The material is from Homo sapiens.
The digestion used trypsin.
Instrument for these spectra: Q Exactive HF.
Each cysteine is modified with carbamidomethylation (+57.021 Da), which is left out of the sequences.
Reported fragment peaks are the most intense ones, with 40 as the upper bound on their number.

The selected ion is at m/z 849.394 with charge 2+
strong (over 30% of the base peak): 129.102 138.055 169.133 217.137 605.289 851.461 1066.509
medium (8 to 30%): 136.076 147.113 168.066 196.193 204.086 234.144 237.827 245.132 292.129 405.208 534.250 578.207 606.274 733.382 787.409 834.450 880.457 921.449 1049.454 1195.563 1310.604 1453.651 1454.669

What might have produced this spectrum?
#1 LMGSNEGEFKAEGNSK (confident)

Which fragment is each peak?
ion	m/z
y1-H2O	129.102
y1	147.113
a2	217.137
y2	234.144
b2	245.132
y4	405.208
y5	534.250
y6	605.289
y7	733.382
y8	880.457
y10	1066.509
y11	1195.563
y14	1453.651

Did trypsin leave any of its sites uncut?
Missed sites: 1, after K10.

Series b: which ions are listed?
b2.

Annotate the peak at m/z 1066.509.
m/z 1066.509 = y10; the last 10 residues (GEFKAEGNSK), charge 1+.